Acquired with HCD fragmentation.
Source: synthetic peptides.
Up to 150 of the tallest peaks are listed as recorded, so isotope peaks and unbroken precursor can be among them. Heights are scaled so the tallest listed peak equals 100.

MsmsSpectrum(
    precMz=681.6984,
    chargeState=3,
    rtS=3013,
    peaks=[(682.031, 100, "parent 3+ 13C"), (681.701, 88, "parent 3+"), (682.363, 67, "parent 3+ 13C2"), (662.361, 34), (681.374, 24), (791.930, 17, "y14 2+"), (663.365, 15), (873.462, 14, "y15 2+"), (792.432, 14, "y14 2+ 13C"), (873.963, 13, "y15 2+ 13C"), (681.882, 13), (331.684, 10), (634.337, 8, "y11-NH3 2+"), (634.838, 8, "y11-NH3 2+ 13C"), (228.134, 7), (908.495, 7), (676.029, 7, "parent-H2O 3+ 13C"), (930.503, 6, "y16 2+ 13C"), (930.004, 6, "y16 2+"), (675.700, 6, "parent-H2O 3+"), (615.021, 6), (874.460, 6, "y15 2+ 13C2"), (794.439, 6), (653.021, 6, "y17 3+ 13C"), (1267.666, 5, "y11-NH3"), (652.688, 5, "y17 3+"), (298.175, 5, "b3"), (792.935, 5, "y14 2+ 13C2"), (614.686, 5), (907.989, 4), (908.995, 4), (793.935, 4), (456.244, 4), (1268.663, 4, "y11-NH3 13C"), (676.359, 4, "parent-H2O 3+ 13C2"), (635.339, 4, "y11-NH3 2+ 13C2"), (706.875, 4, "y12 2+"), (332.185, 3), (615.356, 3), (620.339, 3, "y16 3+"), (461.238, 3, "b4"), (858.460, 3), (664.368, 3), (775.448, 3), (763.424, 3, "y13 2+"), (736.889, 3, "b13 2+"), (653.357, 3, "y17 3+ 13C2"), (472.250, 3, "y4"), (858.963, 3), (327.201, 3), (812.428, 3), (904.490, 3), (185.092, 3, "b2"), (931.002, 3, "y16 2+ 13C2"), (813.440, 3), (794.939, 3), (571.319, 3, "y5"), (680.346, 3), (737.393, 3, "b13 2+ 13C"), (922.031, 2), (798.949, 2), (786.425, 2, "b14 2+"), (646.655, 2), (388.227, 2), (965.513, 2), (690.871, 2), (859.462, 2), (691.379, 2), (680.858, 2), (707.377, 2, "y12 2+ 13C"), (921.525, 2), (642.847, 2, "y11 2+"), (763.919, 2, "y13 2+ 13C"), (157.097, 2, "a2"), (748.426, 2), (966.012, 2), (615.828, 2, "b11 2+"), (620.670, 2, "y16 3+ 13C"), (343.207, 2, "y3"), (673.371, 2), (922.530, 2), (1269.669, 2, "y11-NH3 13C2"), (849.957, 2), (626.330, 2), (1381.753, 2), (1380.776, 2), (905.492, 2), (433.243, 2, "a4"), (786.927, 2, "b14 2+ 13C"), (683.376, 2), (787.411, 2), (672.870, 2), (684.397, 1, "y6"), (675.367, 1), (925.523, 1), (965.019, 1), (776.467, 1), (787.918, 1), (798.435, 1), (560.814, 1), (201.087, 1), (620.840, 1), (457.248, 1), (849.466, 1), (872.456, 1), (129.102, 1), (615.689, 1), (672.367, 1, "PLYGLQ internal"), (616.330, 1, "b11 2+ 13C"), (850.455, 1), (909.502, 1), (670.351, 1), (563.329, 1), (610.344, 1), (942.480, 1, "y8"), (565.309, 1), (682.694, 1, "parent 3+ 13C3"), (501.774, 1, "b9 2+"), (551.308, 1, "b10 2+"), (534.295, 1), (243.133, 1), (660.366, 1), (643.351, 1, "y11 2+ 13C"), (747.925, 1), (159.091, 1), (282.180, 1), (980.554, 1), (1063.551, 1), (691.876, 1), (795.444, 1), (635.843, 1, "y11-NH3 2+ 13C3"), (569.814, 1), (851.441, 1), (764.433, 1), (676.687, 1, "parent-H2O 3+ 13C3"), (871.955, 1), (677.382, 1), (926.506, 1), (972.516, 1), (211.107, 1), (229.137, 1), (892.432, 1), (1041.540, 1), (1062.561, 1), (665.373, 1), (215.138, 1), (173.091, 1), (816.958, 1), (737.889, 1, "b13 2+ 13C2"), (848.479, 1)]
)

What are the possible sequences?
- SPLYGLQSRVEELVEAPR - very high